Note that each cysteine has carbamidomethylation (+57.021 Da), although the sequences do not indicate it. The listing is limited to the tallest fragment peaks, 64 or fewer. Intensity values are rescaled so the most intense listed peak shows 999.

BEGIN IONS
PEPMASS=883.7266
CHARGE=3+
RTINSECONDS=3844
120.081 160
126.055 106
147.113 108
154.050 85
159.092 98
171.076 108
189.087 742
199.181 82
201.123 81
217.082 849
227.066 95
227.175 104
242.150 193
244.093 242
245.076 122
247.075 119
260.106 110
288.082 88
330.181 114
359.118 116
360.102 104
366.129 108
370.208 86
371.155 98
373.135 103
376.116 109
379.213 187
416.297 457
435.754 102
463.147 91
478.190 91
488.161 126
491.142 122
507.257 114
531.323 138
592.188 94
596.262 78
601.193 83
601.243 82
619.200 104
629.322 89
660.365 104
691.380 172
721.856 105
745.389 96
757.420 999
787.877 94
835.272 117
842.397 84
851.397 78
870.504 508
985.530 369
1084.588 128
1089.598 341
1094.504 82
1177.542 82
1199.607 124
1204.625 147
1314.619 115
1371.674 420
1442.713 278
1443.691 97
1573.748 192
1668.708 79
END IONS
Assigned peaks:
147.113 → y1
189.087 → a2
217.082 → b2
227.066 → DE-18 internal
242.150 → QI internal
244.093 → N[Deamidated]Q internal
245.076 → DE internal
247.075 → MD internal
260.106 → QM internal
288.082 → GDD internal
359.118 → AGDD internal
360.102 → DEN[Deamidated] internal
370.208 → y6-18^2
373.135 → EN[Deamidated]Q internal
376.116 → EMD internal
379.213 → y6^2
416.297 → y3
435.754 → y7^2
463.147 → b4
488.161 → DEN[Deamidated]Q internal
491.142 → MDEN[Deamidated] internal
531.323 → y4
592.188 → b5
660.365 → y5
721.856 → y13^2
757.420 → y6
835.272 → b7
842.397 → y15-18^2
851.397 → y15^2
870.504 → y7
985.530 → y8
1084.588 → y9
1199.607 → y10
1371.674 → y12
1442.713 → y13
1573.748 → y14
Matches:
1. SEMDEN[Deamidated]QIQMAGDDVDLPEDLRK - 0.50
2. SEMDENQ[Deamidated]IQMAGDDVDLPEDLRK - 0.45
Protein match: Complexin-4 (CPLX4, Q7Z7G2); Taxon: Homo sapiens; Neutral mass: 2648.158 Da

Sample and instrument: Derived from Homo sapiens. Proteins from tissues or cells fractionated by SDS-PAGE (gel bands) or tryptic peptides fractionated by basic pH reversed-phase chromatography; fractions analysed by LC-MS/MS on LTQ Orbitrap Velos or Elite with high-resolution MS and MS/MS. The sample: clinical group: histologically normal; time: adult; material: retina; extract: basic reversed-phase peptide fractionation; method: basic reversed-phase fractionation, LTQ Orbitrap Elite; fraction: 18. Digestion of the proteins employed trypsin. MS2 fragmentation method: HCD.